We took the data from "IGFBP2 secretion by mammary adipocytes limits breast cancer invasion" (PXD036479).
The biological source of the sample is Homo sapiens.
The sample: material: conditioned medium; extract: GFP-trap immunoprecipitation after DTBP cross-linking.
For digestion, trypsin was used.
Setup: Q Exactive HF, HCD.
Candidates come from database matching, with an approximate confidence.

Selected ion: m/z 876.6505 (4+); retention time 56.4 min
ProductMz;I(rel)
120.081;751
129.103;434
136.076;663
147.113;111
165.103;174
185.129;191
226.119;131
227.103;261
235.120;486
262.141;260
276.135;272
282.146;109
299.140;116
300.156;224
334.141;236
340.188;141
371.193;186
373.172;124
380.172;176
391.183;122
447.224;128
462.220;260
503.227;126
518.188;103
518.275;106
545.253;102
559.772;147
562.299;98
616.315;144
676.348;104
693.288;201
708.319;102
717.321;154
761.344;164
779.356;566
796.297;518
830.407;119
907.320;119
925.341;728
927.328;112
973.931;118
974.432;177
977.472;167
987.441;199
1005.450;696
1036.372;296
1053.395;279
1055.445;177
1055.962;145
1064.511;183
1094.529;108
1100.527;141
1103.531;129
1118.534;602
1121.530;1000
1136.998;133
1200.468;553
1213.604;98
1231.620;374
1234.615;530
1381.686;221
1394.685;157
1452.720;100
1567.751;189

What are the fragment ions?
Imm-F (120.081), y1-H2O (129.103), Imm-Y (136.076), y1 (147.113), internal PE (227.103), b2 (235.120), y2 (262.141), internal FQ (276.135), internal PEL (340.188), y3-H2O (373.172), b3-H2O (380.172), y3 (391.183), y4 (462.220), b8²⁺ (503.227), b4 (545.253), b9²⁺ (559.772), b10²⁺ (616.315), y6 (693.288), b5 (708.319), b6-H2O (761.344), b6 (779.356), y7 (796.297), y8-H2O (907.320), y8 (925.341), y17²⁺ (973.931), y17²⁺ 13C (974.432), b8-H2O (987.441), b8 (1005.450), y9-NH3 (1036.372), y9 (1053.395), y18²⁺ (1055.445), b18-NH3²⁺ (1094.529), b9-H2O (1100.527), b9 (1118.534), y19²⁺ (1136.998), y10 (1200.468), b10-H2O (1213.604), b10 (1231.620), b11 (1394.685)

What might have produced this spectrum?
1) HPYFYAPELLYYANKYNGVFQECCQAEDK 99%

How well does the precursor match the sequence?
theoretical_mz=876.6482; error=+2.6 ppm.

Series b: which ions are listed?
b2, b4, b5, b6, b8, b9, b10 and b11.